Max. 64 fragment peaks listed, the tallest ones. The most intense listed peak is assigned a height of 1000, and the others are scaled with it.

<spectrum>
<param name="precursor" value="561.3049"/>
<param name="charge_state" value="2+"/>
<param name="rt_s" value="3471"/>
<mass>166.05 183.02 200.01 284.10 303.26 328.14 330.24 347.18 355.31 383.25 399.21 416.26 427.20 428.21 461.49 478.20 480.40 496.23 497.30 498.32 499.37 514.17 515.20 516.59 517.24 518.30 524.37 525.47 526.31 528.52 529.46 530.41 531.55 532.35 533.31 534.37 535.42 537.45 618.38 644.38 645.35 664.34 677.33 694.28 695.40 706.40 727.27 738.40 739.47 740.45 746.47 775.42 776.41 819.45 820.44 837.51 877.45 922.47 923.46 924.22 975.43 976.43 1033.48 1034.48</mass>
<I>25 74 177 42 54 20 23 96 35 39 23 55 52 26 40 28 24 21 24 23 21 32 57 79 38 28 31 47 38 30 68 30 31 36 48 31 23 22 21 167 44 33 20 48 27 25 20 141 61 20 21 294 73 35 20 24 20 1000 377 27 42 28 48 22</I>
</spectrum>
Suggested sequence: AQFMDIIGVK (confident, 99%)
Theoretical neutral mass: 1120.5951 Da | Intensity explained: 63% | Protein: Paraflagellar rod protein 3 (TCDM_07792, V5BDW8) | Location: 100-109 | Species: Trypanosoma cruzi | Order taken from the database: A1-Q2, D5-I6, G8-V9
Assigned peaks:
b2-NH3+: 183.02
b2+: 200.01
y3+: 303.26
b3+: 347.18
y4-NH3+: 399.21
y4+: 416.26
b4+: 478.20
y6+: 644.38
y6+ isotope: 645.35
b6+: 706.40
y7+: 775.42
y7+ isotope: 776.41
b7+: 819.45
b7+ isotope: 820.44
y8+: 922.47
y8+ isotope: 923.46
b9+: 975.43
b9+ isotope: 976.43
y9-NH3+: 1033.48
y9-NH3+ isotope: 1034.48

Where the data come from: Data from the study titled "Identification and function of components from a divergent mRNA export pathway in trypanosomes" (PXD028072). The biological material was derived from Trypanosoma cruzi Dm28c. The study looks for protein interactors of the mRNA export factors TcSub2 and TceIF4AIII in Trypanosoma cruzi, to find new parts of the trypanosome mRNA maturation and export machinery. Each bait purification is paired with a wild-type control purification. Conditions of this sample: strain: Dm28c; genotype: wild type. The proteins had been digested by trypsin. Data were collected on LTQ Orbitrap XL ETD. Low-resolution MS/MS; allow 0.5 m/z on fragment masses.